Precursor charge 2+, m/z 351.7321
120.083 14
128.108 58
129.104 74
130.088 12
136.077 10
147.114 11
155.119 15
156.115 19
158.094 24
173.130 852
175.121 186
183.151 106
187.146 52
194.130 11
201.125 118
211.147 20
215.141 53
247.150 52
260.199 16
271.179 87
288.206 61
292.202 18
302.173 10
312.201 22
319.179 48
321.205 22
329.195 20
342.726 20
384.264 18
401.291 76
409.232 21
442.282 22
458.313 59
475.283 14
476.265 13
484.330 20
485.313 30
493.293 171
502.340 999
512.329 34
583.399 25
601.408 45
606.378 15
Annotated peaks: 175.121: y1, 288.206: y2, 401.291: y3, 502.340: y4, 601.408: y5, 201.125: b2, 302.173: b3, 158.094: y1-NH3, 271.179: y2-NH3, 384.264: y3-NH3, 484.330: y4-H2O, 485.313: y4-NH3, 583.399: y5-H2O, 292.202: y5-H2O++, 173.130: a2, 342.726: prec-H2O++, 187.146: internal TL-CO, 215.141: internal TL
Candidates, best first:
  TVTLLR | confident, 99%
Mods: none
Calculated monoisotopic mass: 701.4436 Da
Share of listed intensity explained: 75%
Backbone bonds with an ion: 5 of 5
Measured neutral mass: 701.450 Da

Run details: Sample from Homo sapiens. Fragmentation was carried out by HCD.